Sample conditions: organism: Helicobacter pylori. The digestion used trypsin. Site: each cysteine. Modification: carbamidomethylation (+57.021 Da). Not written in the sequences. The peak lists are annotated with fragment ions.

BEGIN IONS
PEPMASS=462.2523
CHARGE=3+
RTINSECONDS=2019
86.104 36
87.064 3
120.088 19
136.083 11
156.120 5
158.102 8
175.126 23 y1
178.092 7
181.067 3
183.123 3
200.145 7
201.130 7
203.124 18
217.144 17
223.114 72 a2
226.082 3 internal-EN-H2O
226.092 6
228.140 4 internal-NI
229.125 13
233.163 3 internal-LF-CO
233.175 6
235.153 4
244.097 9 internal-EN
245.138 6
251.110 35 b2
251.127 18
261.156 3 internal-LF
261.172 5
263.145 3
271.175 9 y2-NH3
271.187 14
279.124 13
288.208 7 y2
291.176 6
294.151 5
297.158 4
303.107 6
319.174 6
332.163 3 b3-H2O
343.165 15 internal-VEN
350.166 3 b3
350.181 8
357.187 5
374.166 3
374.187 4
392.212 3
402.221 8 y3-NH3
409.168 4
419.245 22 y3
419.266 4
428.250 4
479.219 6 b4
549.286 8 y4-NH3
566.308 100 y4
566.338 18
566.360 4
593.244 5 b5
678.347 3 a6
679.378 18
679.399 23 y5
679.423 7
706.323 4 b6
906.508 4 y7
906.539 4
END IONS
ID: SYVENILFMLR, probability 0.99
PTMs: none | Formula: C64H101N15O17S | Cleavages seen: 9 of 10 | Measured neutral mass: 1383.735 Da | Stretches of unproven order: S1-Y2